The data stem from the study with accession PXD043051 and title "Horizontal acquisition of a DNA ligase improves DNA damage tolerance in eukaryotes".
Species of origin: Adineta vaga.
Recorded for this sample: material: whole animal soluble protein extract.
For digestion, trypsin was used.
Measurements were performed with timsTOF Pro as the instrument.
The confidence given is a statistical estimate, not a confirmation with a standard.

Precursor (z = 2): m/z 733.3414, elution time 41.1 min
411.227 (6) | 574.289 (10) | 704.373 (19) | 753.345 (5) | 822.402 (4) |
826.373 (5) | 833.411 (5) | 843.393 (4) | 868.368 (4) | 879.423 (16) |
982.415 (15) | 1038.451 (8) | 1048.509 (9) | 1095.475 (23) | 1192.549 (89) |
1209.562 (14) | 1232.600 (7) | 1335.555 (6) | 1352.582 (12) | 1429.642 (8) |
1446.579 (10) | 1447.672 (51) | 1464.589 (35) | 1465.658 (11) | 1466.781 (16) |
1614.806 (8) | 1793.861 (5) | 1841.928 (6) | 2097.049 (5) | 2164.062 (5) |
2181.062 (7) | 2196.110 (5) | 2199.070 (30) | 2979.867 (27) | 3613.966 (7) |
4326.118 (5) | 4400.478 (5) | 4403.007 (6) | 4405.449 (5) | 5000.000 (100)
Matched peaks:
y3+ 411.227
y4+ 574.289
y6+ 822.402
y7+ 879.423
y10+ 1209.562
y10-NH3+ 1192.549
Top candidate: QQLGC[+57.0215]GTFYTYK
Chance of being right: 0.45
Other contenders: QQIGC[+57.0215]GTFYTYK (0.45)
The I/L forms fit the peaks equally well.